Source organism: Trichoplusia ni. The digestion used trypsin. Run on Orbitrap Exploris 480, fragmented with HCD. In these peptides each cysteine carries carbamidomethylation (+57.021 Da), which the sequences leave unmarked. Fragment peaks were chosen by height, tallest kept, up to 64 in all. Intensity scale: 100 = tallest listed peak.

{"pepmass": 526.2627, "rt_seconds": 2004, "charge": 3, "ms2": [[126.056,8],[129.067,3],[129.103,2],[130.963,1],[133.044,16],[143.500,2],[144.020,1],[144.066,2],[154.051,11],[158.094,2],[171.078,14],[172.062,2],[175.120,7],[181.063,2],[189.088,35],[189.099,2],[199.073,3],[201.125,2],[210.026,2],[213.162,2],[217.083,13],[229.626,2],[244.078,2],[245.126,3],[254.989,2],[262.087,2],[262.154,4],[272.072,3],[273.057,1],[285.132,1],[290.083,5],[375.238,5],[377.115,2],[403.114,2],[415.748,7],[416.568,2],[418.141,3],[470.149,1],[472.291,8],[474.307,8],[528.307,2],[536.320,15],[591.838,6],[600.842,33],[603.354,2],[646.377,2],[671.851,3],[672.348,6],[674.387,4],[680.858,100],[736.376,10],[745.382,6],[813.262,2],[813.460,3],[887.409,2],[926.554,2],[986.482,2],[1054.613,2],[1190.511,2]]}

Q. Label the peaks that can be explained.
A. 133.04 imm. C(cam), 158.09 y1-NH3, 175.12 y1, 189.09 a2, 199.07 b2-H2O, 201.13 internal LS, 213.16 internal VL, 217.08 b2, 245.13 y2-NH3, 262.09 internal EC-CO, 262.15 y2, 272.07 internal EC-H2O, 290.08 internal EC, 375.24 y3, 377.12 b3, 415.75 y7^2, 418.14 internal CEQ, 472.29 y8^2, 474.31 y4, 536.32 y9^2, 591.84 y10-H2O^2, 600.84 y10^2, 603.35 y5, 671.85 y11-H2O^2, 672.35 y11-NH3^2, 674.39 y6, 680.86 y11^2, 736.38 y12-H2O^2, 745.38 y12^2, 813.46 y7-NH3, 926.55 y8-NH3, 1054.61 y9-NH3

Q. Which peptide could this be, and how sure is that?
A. SECEQLRAEVLSR (very strong, 99%)

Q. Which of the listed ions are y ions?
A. y1, y2, y3, y4, y5, y6, y7, y8, y9, y10, y11 and y12.

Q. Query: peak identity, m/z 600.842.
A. Identity of m/z 600.842: y10^2 - the last 10 residues (EQLRAEVLSR), charge 2+.

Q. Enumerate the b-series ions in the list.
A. b2 and b3.

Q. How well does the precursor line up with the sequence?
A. The m/z calculates to 526.2631, so the error is -0.8 ppm.